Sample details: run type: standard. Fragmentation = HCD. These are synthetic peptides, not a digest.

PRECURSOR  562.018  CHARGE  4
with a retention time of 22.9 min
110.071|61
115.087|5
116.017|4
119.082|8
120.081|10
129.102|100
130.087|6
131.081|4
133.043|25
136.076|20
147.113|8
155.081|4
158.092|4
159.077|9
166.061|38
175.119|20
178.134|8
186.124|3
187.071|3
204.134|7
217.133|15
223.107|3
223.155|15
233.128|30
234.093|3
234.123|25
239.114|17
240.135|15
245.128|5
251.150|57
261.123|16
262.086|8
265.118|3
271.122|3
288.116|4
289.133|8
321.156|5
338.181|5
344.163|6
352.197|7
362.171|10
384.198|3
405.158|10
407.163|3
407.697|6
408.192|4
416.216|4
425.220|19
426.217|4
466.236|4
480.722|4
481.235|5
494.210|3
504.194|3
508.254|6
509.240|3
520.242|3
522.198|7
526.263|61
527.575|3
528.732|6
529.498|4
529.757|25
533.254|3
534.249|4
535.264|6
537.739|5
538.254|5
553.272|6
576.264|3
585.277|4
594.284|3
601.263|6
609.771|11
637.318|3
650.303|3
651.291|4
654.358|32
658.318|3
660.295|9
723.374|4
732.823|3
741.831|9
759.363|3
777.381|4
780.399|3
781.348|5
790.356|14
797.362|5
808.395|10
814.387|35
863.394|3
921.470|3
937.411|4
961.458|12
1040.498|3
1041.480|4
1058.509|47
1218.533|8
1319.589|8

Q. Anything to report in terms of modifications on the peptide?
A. Yes. To be listed: carbamidomethylation on C10 and carbamidomethylation on C13.

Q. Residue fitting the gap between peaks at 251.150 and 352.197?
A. The gap amounts to 101.047; the matching residue is threonine (T) at residue mass 101.048.

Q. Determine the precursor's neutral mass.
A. Subtract 1.00728 from the m/z and multiply the result by 4: 2244.043 Da.

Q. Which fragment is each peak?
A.
175.12,y1 +R
338.18,y2 +Y
425.22,y3 +S
526.26,y4 +T
654.36,y5 +K
814.39,y6 +C(+57.02)
407.70,y6^2+
961.46,y7 +F
481.24,y7^2+
321.16,y7^3+
1058.51,y8 +P
529.76,y8^2+
1218.53,y9 +C(+57.02)
609.77,y9^2+
1319.59,y10 +T
660.30,y10^2+
741.83,y11^2+ +Y
790.36,y12^2+ +P
251.15,b2 +IH
352.20,b3 +T
538.25,b5 +GE
594.28,b10^2+
158.09,y1-NH3
408.19,y3-NH3
508.25,y4-H2O
509.24,y4-NH3
797.36,y6-NH3
1040.50,y8-H2O
1041.48,y8-NH3
601.26,y9-NH3^2+
651.29,y10-H2O^2+
732.82,y11-H2O^2+
781.35,y12-H2O^2+
585.28,b10-H2O^2+
223.16,a2
131.08,internal TG-CO
159.08,internal TG
187.07,internal GE
217.13,internal PF-CO
233.13,internal PY-CO
234.09,internal TC(+57.02)-CO
239.11,internal HT
245.13,internal PF
261.12,internal PY
262.09,internal TC(+57.02)
265.12,internal YT
288.12,internal TGE
289.13,internal C(+57.02)K
344.16,internal PYT-H2O
362.17,internal PYT
405.16,internal C(+57.02)PF
416.22,internal TGEK
522.20,internal PYTC(+57.02)
533.25,internal PFC(+57.02)K
110.07,imm. H
120.08,imm. F
133.04,imm. C(cam)
136.08,imm. Y

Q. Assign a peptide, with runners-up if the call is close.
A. IHTGEKPYTC(+57.02)PFC(+57.02)KTSYR
Probability correct: 99%
Close rivals: none in contention

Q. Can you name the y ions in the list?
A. y1, y2, y3, y4, y5, y6, y7, y8, y9, y10, y11 and y12.

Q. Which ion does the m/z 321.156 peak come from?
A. The peak at m/z 321.156 comes from y7^3+, that is, the last 7 residues (FCKTSYR), charge 3+.

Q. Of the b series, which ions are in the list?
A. b2, b3, b5 and b10.